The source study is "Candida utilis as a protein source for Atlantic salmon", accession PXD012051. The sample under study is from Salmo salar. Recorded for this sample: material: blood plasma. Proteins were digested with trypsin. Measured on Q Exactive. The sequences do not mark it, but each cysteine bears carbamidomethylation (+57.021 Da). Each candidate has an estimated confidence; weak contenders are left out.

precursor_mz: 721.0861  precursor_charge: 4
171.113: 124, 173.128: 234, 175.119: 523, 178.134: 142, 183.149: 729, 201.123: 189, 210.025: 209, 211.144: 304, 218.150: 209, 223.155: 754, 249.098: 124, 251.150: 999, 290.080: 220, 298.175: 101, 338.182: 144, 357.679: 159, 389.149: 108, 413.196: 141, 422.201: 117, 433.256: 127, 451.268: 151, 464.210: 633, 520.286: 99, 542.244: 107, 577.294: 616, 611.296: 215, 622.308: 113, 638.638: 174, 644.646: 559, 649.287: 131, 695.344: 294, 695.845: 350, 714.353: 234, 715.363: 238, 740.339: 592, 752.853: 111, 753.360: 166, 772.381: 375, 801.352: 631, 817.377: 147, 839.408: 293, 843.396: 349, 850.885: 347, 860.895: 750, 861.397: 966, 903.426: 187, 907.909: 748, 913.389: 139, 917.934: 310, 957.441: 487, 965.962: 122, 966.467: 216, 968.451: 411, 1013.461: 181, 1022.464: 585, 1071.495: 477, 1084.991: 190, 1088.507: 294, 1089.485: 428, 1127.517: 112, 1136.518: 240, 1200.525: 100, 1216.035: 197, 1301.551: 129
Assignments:
175.119	y1
464.210	y4
577.294	y5
714.353	y6
357.679	y6^2
843.396	y7
422.201	y7^2
1301.551	y11
801.352	y14^2
850.885	y15^2
907.909	y16^2
957.441	y17^2
1071.495	y19^2
1216.035	y21^2
251.150	b2
338.182	b3
451.268	b4
611.296	b5
740.339	b6
839.408	b7
968.451	b8
413.196	y7-18^2
433.256	b4-18
223.155	a2
173.128	int. LS-28
201.123	int. LS
290.080	int. CE
389.149	int. CEV
Top hit: HLSLCEVEVNVGSRPDMDEHLSSDR [high]
Elemental formula: C117H189N37O44S2
Mass error: +0.8 ppm
Intensity explained: 52%
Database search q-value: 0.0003
Protein's organism: Salmo salar
Measured neutral mass: 2880.315 Da